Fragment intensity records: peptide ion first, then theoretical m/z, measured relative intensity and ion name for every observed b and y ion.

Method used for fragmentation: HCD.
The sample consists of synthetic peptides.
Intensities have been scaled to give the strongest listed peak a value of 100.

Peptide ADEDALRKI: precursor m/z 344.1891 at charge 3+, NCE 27
132.102(15) y1
187.071(18) b2
260.197(15) y2
300.713(24) y5++
358.227(23) y6++
416.298(25) y3
422.748(22) y7++
480.261(44) y8++
529.382(32) y4
600.419(50) y5
715.446(100) y6

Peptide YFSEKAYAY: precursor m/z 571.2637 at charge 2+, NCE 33
182.081(100) y1
253.118(34) y2
311.139(35) b2
480.727(2) b8++
527.214(3) b4
615.314(25) y5
655.309(4) b5
726.346(39) b6
744.356(13) y6
831.388(80) y7
889.409(11) b7
960.446(14) b8
978.457(18) y8

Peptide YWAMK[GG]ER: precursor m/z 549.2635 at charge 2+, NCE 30
175.119(6) y1
304.162(3) y2
350.150(16) b2
421.187(5) b3
467.732(6) y6++
546.299(10) y3
677.340(20) y4
748.377(100) y5
934.456(13) y6

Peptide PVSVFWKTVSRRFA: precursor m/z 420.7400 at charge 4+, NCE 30
197.128(10) b2
284.160(10) b3
322.194(2) y8+++
368.217(4) y6++
383.229(16) b4
384.221(5) y9+++
418.741(38) y7++
433.244(18) y10+++
466.266(10) y11+++
482.788(77) y8++
495.277(20) y12+++
528.300(8) y13+++
530.297(5) b5
575.828(68) y9++
649.362(100) y10++
698.896(30) y11++
742.412(54) y12++

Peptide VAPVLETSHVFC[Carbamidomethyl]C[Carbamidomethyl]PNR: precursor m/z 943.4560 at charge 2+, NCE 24
175.119(2) y1
268.166(3) b3
367.234(3) b4
386.215(7) y3
480.318(6) b5
546.245(3) y4
609.361(6) b6
703.801(3) y11++
706.276(8) y5
710.408(2) b7
760.343(9) y12++
853.344(20) y6
858.403(100) y14++
893.922(15) y15++
952.413(14) y7
1033.568(13) b10
1089.472(11) y8
1176.504(13) y9
1277.551(17) y10
1406.594(13) y11
1500.697(2) b13
1519.678(9) y12

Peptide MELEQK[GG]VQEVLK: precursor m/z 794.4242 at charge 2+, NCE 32
147.113(26) y1
260.197(37) y2
261.090(100) b2
359.265(14) y3
374.174(29) b3
488.308(18) y4
503.217(14) b4
543.319(5) y8++
607.841(5) y9++
616.366(41) y5
631.276(5) b5
664.383(18) y10++
715.435(51) y6
728.904(7) y11++
873.413(13) b6
957.573(47) y7
972.482(7) b7
1085.631(40) y8
1214.674(41) y9
1327.758(22) y10

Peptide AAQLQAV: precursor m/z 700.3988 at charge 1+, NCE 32
118.086(8) y1
143.081(19) b2
271.140(100) b3
317.182(11) y3
384.224(32) b4
512.283(12) b5
583.320(12) b6

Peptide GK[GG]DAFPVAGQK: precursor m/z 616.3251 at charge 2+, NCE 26
147.113(4) y1
275.171(2) y2
300.167(26) b2
332.193(12) y3
403.230(14) y4
415.194(17) b3
486.231(11) b4
502.298(2) y5
587.814(19) y10++
599.351(77) y6
633.299(34) b5
730.352(1) b6
746.420(34) y7
817.457(31) y8
829.420(7) b7
900.457(6) b8
932.484(100) y9
957.479(2) b9
1085.537(4) b10

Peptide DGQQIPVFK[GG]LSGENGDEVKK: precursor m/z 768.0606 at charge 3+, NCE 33
147.113(15) y1
173.056(19) b2
275.208(19) y2
301.114(52) b3
374.276(10) y3
429.173(61) b4
503.319(17) y4
542.257(17) b5
675.367(5) y6
709.368(11) y12++
782.902(31) y13++
789.410(16) y7
832.436(6) y14++
880.963(100) y15++
918.453(9) y8
937.505(14) y16++
975.474(32) y9
1062.506(61) y10
1175.590(50) y11
1417.728(10) y12
1564.797(8) y13